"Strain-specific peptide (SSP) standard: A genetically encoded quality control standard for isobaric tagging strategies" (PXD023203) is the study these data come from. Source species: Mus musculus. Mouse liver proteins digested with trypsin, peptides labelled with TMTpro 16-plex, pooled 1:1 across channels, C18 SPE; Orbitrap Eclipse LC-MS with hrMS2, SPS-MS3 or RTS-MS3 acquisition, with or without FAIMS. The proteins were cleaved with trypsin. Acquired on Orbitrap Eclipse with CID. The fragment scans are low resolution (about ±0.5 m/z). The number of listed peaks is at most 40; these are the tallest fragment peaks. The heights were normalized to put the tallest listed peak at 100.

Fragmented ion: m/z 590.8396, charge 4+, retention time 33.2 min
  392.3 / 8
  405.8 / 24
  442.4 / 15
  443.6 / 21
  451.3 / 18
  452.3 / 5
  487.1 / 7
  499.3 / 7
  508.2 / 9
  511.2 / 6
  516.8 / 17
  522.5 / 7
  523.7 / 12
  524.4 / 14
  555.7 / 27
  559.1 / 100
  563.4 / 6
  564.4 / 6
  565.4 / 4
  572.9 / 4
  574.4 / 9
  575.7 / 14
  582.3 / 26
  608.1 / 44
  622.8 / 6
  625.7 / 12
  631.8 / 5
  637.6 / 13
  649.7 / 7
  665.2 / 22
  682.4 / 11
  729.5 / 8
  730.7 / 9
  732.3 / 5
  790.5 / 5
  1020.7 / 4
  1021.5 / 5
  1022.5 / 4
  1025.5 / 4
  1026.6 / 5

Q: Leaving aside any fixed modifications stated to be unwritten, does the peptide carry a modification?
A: Yes - a TMTpro tag on the N-terminus, a TMTpro tag on K12 and a TMTpro tag on K13.

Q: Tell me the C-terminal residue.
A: Lysine [K].

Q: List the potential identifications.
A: [+304.2071]-SPANTQENPAYK[+304.2071]K[+304.2071] - 99%

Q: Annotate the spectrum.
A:
ion	m/z
y4^2	559.1
y5^2	608.1
y6^2	665.2
y1	451.3
b7^2	516.8
y2^2	442.4
b11-H2O^2	730.7
b1	392.3
y7^2	729.5

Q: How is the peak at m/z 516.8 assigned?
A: Identity of m/z 516.8: b7^2 - the first 7 residues (SPANTQE), charge 2+.

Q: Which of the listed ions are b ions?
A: b1 and b7.